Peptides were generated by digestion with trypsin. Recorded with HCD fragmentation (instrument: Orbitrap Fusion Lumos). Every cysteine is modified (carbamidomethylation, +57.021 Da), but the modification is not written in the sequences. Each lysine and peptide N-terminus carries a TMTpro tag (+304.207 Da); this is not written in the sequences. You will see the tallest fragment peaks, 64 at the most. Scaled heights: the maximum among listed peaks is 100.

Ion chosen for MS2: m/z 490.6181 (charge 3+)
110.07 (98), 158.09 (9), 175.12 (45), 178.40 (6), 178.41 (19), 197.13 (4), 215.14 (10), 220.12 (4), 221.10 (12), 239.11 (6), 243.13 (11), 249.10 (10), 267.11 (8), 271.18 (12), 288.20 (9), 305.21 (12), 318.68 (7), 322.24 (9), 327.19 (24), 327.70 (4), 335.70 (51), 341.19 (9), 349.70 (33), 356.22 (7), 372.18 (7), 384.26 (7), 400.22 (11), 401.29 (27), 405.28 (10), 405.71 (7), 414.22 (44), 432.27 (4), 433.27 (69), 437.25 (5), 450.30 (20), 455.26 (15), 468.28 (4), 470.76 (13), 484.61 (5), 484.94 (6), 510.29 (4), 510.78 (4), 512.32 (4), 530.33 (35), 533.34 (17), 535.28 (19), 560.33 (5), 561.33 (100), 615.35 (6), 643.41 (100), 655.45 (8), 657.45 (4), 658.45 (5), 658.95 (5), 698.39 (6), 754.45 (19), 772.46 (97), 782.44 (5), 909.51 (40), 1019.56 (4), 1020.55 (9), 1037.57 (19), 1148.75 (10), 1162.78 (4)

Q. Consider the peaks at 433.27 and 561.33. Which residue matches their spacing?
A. Measured gap 128.06 versus residue mass 128.06: a match to glutamine (Q).

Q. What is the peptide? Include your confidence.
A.
1) QQHELELLR | very strong

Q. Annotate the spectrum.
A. y5 at 643.41; b2 at 561.33; H immonium at 110.07; y6 at 772.46; b1 at 433.27; y1 at 175.12; b4^2 at 414.22; y7 at 909.51; y4 at 530.33; b3^2 at 349.70; y3 at 401.29; y6-18 at 754.45; b6^2 at 535.28; y8 at 1037.57; a2 at 533.34; y7^2 at 455.26; b5^2 at 470.76; y2-17 at 271.18; cleaved tag at 305.21; internal EL at 243.13; a1 at 405.28; internal EL-28 at 215.14; internal HE-18 at 249.10; y2 at 288.20; y1-17 at 158.09; b3-17^2 at 341.19; y8-17 at 1020.55; internal HE at 267.11; y3-17 at 384.26; internal ELE at 372.18; internal LEL at 356.22; b4-17^2 at 405.71; parent-17^3 at 484.94; internal HE-28 at 239.11; b3 at 698.39; parent-18^3 at 484.61; y8-18^2 at 510.29; y4-18 at 512.32; y8-18 at 1019.56; y8-17^2 at 510.78

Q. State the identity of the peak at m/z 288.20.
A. At m/z 288.20: y2, corresponding to the last 2 residues (LR), charge 1+.

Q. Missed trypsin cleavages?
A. No missed sites.